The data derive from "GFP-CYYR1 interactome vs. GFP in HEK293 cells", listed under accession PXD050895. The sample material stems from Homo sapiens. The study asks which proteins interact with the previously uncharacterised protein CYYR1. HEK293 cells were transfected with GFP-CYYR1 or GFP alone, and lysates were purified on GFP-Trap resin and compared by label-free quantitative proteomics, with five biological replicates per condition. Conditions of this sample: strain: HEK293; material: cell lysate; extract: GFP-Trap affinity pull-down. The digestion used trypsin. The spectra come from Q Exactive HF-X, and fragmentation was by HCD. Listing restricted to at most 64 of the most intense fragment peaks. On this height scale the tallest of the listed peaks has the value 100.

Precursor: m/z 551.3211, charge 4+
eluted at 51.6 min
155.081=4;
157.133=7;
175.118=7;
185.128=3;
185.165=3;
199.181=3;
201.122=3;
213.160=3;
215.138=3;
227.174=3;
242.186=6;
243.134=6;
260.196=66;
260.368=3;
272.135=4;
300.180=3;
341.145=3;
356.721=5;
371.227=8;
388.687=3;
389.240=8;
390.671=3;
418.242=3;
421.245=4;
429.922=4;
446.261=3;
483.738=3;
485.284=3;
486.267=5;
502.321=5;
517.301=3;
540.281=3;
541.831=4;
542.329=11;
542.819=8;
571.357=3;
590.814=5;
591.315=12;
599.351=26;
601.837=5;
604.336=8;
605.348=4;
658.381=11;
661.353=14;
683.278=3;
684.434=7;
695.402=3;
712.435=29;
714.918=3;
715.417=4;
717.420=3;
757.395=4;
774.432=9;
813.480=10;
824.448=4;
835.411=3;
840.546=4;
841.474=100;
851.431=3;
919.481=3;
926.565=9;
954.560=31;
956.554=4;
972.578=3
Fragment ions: 260.196 -> y2+ +LK, 389.240 -> y3+ +E, 446.261 -> y4+ +G, 517.301 -> y5+ +A, 604.336 -> y6+ +S, 661.353 -> y7+ +G, 774.432 -> y8+ +L, 213.160 -> b2+ +VI, 601.837 -> b10++, 658.381 -> b11++ +L, 714.918 -> b12++ +L, 605.348 -> b17+++, 242.186 -> y2-H2O+, 371.227 -> y3-H2O+, 185.165 -> a2+, 341.145 -> internal-PEN, 715.417 -> b12++ isotope
Best match: VIHRDIKPENLLLGSAGELK (0.99)
Calculated mass: 2201.2532 Da
Explained intensity: 30%
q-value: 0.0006
Protein match: Aurora kinase A (AURKA, O14965)
Measured neutral mass: 2201.255 Da
Residues whose order the peaks leave open: V1-I2, H3-N10, L19-K20